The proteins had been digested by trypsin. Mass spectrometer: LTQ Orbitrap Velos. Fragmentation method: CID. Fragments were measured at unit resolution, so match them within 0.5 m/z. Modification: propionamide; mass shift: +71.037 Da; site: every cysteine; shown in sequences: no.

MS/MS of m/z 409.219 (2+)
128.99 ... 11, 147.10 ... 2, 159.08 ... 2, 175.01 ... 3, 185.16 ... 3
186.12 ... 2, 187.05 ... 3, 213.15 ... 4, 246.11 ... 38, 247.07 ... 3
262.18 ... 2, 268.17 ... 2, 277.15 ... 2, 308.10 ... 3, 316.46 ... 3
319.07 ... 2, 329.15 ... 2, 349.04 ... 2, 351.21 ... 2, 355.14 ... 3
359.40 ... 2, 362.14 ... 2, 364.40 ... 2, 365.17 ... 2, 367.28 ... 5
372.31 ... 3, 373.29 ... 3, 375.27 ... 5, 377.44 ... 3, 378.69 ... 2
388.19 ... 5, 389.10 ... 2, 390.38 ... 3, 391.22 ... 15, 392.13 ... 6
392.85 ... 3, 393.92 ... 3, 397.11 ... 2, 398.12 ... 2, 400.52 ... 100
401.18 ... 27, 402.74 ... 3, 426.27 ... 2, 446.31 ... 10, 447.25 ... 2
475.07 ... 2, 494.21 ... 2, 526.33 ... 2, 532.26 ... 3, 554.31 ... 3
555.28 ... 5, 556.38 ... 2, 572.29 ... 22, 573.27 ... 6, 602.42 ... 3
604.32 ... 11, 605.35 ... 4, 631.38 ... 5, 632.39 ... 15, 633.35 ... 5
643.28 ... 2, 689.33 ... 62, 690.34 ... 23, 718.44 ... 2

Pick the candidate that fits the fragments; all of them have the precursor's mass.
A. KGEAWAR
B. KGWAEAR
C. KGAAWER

B, peptide KGWAEAR. b and y ions matched in the spectrum: 8 for A, 11 for B and 6 for C.

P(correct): 99%
Fragment annotation:
| m/z | ion |
|---|---|
| 400.52 | precursor-H2O++ |
| 689.33 | y6 |
| 246.11 | y2 |
| 401.18 | precursor-NH3++ |
| 690.34 | y6 13C |
| 572.29 | b5 |
| 632.39 | y5 |
| 446.31 | y4 |
| 573.27 | b5 13C |
| 633.35 | y5 13C |
| 555.28 | b5-NH3 |
| 375.27 | y3 |
| 554.31 | b5-H2O |
| 355.14 | b3-NH3 |
| 372.31 | b3 |
| 447.25 | y4 13C |
| 643.28 | b6 |
| 556.38 | b5-NH3 13C |